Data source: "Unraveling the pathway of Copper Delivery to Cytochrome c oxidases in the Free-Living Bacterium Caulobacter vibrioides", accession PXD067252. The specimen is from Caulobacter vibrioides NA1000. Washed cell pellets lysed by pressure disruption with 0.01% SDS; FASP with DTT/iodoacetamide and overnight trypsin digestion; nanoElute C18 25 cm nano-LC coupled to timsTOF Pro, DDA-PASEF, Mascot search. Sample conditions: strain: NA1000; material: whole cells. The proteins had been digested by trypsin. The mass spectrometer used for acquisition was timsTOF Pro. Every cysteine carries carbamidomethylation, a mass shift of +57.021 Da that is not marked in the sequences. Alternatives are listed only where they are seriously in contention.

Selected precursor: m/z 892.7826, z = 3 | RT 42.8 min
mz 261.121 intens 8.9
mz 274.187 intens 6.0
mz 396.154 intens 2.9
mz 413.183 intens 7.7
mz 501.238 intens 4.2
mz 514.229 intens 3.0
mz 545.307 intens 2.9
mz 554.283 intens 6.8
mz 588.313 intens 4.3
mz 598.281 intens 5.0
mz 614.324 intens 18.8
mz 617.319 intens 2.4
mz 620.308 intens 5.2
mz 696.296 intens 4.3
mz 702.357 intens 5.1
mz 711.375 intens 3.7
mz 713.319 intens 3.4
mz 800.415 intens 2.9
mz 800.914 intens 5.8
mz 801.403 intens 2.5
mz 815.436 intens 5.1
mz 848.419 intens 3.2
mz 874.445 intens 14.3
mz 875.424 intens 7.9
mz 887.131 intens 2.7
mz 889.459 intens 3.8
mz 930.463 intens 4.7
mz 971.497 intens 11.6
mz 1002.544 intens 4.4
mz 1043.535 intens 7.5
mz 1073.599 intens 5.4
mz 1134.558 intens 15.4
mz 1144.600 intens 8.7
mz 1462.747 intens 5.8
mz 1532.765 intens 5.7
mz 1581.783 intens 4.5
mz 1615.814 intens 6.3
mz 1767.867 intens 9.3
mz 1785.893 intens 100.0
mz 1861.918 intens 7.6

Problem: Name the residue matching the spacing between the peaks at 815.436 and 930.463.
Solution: The gap is 115.027, which matches aspartate (D), residue mass 115.027.

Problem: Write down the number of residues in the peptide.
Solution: Number of residues: 23.

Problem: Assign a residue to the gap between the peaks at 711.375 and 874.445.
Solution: The step is 163.070; tyrosine (Y) has residue mass 163.063 and matches it.

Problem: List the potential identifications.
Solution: SRQEIPYPYVLDATIDLNQADVR - 90%

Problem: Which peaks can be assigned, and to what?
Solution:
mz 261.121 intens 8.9 internal PY
mz 274.187 intens 6.0 y2
mz 396.154 intens 2.9 ?
mz 413.183 intens 7.7 ?
mz 501.238 intens 4.2 b4
mz 514.229 intens 3.0 ?
mz 545.307 intens 2.9 ?
mz 554.283 intens 6.8 ?
mz 588.313 intens 4.3 y5
mz 598.281 intens 5.0 ?
mz 614.324 intens 18.8 b5
mz 617.319 intens 2.4 b10^2
mz 620.308 intens 5.2 internal PYPYV
mz 696.296 intens 4.3 ?
mz 702.357 intens 5.1 y6
mz 711.375 intens 3.7 b6
mz 713.319 intens 3.4 ?
mz 800.415 intens 2.9 ?
mz 800.914 intens 5.8 ?
mz 801.403 intens 2.5 ?
mz 815.436 intens 5.1 y7
mz 848.419 intens 3.2 ?
mz 874.445 intens 14.3 b7
mz 875.424 intens 7.9 ?
mz 887.131 intens 2.7 prec-17^3
mz 889.459 intens 3.8 ?
mz 930.463 intens 4.7 y8
mz 971.497 intens 11.6 b8
mz 1002.544 intens 4.4 ?
mz 1043.535 intens 7.5 y9
mz 1073.599 intens 5.4 ?
mz 1134.558 intens 15.4 b9
mz 1144.600 intens 8.7 y10
mz 1462.747 intens 5.8 ?
mz 1532.765 intens 5.7 b13
mz 1581.783 intens 4.5 ?
mz 1615.814 intens 6.3 b14-18
mz 1767.867 intens 9.3 ?
mz 1785.893 intens 100.0 y16-17
mz 1861.918 intens 7.6 b16
Probable co-eluting peptide: WPETQAAIVNMVEAAR (2+), giving 413.183 (b3), 514.229 (b4), 545.307 (y5), 889.459 (y8), 1002.544 (y9)